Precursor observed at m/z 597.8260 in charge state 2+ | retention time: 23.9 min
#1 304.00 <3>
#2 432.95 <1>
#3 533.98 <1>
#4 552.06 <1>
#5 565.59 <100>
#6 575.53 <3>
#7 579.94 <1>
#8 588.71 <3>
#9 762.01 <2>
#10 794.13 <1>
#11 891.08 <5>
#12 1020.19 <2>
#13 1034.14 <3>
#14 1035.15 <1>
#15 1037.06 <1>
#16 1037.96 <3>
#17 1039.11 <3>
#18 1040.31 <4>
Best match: [TMTpro]-M[Oxidation]QITPER, 90%
Intensity explained: 12% | Cleavages seen: 3 of 6 | Neutral mass: 1193.637 Da | Residues the ladder does not order: M1-T4
Matched peaks: 304.00 y2+, 794.13 b4+, 891.08 b5+, 1020.19 b6+, 552.06 a2+, 588.71 p-H2O++

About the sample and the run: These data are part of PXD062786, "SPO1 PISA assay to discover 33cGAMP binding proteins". The sample material stems from Bacillus phage SPO1. The study asks which proteins in Bacillus phage SPO1-infected cell lysate bind the bacterial immune signal 3′3′-cGAMP, as part of discovering the anti-CBASS protein Acb4. Lysates were incubated with buffer, 3′3′-cGAMP or 3′3′-cGG, heated across a temperature gradient, and the soluble proteins were compared by TMT-multiplexed proteome integral solubility alteration (PISA) proteomics. The sample: material: phage-infected cell lysate; extract: soluble protein after heat treatment (PISA); multiplexed conditions: buffer control, 3′3′-cGAMP 200 µM, 3′3′-cGG 200 µM; heat gradient 48–58 °C. The proteins had been digested by trypsin. Mass spectrometer Orbitrap Eclipse, fragmentation CID. MS2 resolution: low (0.5 m/z tolerance).